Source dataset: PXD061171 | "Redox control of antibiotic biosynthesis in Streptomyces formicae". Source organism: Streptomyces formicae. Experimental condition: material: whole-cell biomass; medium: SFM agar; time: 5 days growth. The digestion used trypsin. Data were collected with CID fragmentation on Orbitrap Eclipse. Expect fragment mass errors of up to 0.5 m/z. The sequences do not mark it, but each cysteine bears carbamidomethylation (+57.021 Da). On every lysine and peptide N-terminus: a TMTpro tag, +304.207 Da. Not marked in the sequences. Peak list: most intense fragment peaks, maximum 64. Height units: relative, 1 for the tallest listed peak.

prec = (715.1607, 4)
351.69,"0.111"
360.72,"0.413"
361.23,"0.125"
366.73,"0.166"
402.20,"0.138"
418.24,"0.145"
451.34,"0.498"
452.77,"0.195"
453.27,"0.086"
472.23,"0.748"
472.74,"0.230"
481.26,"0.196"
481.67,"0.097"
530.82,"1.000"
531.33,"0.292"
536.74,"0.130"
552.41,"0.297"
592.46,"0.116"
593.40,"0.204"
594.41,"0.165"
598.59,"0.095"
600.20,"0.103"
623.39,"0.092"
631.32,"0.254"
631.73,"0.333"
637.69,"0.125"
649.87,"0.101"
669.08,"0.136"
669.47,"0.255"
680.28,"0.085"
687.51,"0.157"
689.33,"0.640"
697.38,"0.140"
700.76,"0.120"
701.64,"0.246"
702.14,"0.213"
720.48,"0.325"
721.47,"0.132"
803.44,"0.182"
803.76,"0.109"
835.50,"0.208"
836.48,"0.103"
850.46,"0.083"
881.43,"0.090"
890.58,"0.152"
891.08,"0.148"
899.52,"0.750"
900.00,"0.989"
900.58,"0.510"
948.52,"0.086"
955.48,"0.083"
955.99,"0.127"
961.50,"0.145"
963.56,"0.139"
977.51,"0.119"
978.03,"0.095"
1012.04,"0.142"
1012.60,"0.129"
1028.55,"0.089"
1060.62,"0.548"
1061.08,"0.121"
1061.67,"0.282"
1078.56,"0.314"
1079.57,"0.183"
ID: VEQAATGVPIIYTYVLDPATK (high, 99%)
Calculated monoisotopic mass: 2856.6134 Da
Error: +0.1 ppm
Bond coverage: 10 of 20
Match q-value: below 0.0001
From protein: Putative restriction endonuclease domain-containing protein (KY5_5110c, A0A291QEZ1)
Organism: Streptomyces formicae
Order taken from the database: V1-A5, P9-V15
Interpreted peaks:
y4++	360.72
y1	451.34
b8++	530.82
y2	552.41
y3	623.39
y4	720.48
y4 isotope	721.47
b5	803.44
y5	835.50
y5 isotope	836.48
y13++	900.00
y6	948.52
b15++	955.48
b7	961.50
y15++	977.51
b16++	1012.04
b8	1060.62